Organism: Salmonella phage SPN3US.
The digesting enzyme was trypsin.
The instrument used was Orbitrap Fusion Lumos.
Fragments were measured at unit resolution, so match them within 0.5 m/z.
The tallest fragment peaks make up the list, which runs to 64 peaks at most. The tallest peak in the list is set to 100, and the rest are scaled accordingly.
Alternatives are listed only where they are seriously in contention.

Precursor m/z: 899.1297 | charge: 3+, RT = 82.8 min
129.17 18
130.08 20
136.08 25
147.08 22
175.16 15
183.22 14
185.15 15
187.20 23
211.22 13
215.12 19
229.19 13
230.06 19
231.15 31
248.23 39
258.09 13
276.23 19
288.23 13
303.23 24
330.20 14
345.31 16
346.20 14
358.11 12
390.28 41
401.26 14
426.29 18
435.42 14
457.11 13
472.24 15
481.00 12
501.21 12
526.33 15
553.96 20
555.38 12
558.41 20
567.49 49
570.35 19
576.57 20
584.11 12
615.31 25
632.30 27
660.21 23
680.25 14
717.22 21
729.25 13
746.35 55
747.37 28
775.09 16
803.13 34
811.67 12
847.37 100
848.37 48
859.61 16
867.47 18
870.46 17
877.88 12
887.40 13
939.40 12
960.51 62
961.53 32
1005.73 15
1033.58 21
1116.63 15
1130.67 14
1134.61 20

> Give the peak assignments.
mz,ion
147.08,y1 +K
303.23,y3 +GV
390.28,y4 +S
632.30,y6 +NQ
746.35,y7 +N
847.37,y8 +T
960.51,y9 +L
1130.67,y11 +GL
276.23,b2 +QF
887.40,b8
130.08,y1-NH3
501.21,y5-NH3
615.31,y6-NH3
258.09,b2-H2O
870.46,b8-NH3
803.13,b15-H2O++
248.23,a2
136.08,immonium Y
747.37,y7 isotope
848.37,y8 isotope

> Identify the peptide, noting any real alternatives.
QFSGTRPLYTLADDGLLTNNQSGVK 0.99

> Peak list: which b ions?
b2 and b8.